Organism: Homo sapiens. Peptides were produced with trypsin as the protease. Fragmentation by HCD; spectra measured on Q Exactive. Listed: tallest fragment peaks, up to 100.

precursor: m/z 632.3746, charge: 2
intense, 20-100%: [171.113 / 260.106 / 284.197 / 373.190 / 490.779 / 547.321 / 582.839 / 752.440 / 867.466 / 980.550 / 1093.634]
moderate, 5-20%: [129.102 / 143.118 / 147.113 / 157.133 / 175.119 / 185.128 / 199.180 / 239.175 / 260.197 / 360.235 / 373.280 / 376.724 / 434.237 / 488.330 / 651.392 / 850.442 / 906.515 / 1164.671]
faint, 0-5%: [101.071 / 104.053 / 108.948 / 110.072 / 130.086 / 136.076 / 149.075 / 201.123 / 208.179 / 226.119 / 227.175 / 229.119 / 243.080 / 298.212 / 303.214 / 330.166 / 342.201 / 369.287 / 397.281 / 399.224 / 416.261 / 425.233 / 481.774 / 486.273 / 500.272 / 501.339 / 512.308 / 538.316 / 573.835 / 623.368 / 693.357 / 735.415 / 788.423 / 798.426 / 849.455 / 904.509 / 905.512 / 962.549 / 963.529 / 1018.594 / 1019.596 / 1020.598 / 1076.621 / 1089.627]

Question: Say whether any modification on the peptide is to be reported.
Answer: None.

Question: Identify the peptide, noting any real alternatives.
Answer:
1. VAIIDTYKGKR (secure)

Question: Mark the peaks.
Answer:
mz,ion
136.076,imm Y
143.118,a2
157.133,int. AI-CO
171.113,b2
175.119,y1
185.128,int. AI
199.180,int. II-CO
201.123,int. ID-CO
227.175,int. II
229.119,int. ID
284.197,b3
298.212,int. AII
303.214,y2
330.166,int. IDT
342.201,int. IID
360.235,y3
369.287,a4
376.724,y6++
397.281,b4
425.233,y7-H2O++
434.237,y7++
481.774,y8-H2O++
488.330,y4
490.779,y8++
512.308,b5
538.316,y9-H2O++
547.321,y9++
573.835,y10-H2O++
582.839,y10++
623.368,precursor-H2O++
651.392,y5
735.415,y6-NH3
752.440,y6
849.455,y7-H2O
850.442,y7-NH3
867.466,y7
904.509,b8
962.549,y8-H2O
963.529,y8-NH3
980.550,y8
1089.627,b10
1093.634,y9
1164.671,y10

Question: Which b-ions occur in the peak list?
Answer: b2, b3, b4, b5, b8 and b10.